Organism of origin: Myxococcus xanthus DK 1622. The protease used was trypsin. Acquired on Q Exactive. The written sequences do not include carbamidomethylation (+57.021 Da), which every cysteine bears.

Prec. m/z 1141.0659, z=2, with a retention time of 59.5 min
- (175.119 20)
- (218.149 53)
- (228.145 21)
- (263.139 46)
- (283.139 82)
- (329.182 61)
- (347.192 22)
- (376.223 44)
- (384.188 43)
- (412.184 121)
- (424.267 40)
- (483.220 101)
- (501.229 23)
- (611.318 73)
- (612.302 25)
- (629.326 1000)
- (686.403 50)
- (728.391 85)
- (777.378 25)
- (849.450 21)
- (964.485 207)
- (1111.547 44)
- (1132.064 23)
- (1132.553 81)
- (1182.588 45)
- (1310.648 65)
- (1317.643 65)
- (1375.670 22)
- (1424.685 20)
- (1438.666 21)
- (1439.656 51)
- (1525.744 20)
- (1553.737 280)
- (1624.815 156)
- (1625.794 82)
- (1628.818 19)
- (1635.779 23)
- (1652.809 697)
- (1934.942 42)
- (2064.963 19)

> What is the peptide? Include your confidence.
RAPVYVYDFAQNEVPGQEAK
Est. probability: 0.99
Close rivals: nothing close

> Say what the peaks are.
{"y2": 218.149, "b2": 228.145, "internal-VY": 263.139, "internal-PGQ": 283.139, "y3-H2O": 329.182, "y3": 347.192, "internal-PGQE": 412.184, "b4": 424.267, "internal-PGQEA": 483.220, "y6-H2O": 611.318, "y6-NH3": 612.302, "y6": 629.326, "b6": 686.403, "y7": 728.391, "b13++": 777.378, "b7": 849.450, "b8": 964.485, "b9": 1111.547, "p-H2O++": 1132.064, "p-NH3++": 1132.553, "b10": 1182.588, "b11": 1310.648, "y12": 1317.643, "b12": 1424.685, "a13": 1525.744, "b13": 1553.737, "a14": 1624.815, "b14-NH3": 1635.779, "b14": 1652.809, "b17": 1934.942}

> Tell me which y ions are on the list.
y2, y3, y6, y7 and y12.

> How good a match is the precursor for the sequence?
The mass error is -0.1 ppm, as the calculated m/z is 1141.0660.